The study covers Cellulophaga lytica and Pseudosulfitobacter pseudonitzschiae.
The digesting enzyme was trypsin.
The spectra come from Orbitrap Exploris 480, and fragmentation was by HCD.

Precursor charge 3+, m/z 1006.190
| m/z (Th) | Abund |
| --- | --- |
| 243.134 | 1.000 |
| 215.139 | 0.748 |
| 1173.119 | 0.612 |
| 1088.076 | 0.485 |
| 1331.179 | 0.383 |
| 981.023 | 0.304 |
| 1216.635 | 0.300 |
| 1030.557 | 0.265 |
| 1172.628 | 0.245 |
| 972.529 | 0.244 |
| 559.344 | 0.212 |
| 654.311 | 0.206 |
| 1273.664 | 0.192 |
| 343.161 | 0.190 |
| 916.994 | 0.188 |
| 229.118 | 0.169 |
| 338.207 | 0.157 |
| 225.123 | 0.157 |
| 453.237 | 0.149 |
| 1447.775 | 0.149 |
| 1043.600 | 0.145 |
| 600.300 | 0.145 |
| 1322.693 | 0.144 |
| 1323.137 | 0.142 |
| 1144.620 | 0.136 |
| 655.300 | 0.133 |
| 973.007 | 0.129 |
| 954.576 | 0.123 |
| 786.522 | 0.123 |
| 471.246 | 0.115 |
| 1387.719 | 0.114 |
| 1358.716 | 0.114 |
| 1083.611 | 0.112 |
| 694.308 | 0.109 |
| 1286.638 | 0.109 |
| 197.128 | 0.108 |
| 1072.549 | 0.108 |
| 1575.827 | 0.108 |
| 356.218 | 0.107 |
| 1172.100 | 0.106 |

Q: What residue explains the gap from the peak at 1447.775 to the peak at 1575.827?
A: The step is 128.052; glutamine (Q) has residue mass 128.059 and matches it.

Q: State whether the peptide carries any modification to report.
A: No modifications to list.

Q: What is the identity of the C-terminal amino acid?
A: That is alanine (A).

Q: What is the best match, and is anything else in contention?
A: {"ELIDNSGLDVQSAVQFQEAADKVKEVLA": 0.99}

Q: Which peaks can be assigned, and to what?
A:
| m/z | ion |
|---|---|
| 559.344 | y5 |
| 786.522 | y7 |
| 1043.600 | y10 |
| 1447.775 | y13 |
| 1575.827 | y14 |
| 916.994 | y17^2 |
| 981.023 | y18^2 |
| 1030.557 | y19^2 |
| 1088.076 | y20^2 |
| 1144.620 | y21^2 |
| 1173.119 | y22^2 |
| 1216.635 | y23^2 |
| 1273.664 | y24^2 |
| 1331.179 | y25^2 |
| 1387.719 | y26^2 |
| 243.134 | b2 |
| 356.218 | b3 |
| 471.246 | b4 |
| 954.576 | y9-H2O |
| 225.123 | b2-H2O |
| 338.207 | b3-H2O |
| 453.237 | b4-H2O |
| 654.311 | b6-H2O |
| 655.300 | b6-NH3 |
| 215.139 | a2 |
| 229.118 | internal-ID |
| 343.161 | internal-IDN |

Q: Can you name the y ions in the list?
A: y5, y7, y10, y13, y14, y17, y18, y19, y20, y21, y22, y23, y24, y25 and y26.

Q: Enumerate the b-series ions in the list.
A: b2, b3 and b4.

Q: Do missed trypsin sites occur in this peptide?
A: Count: 2. Location: after K22 and K24.

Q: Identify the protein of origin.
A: Succinate--CoA ligase [ADP-forming] subunit beta (sucC, F0RFX9, Cellulophaga lytica), residues 369 to 396.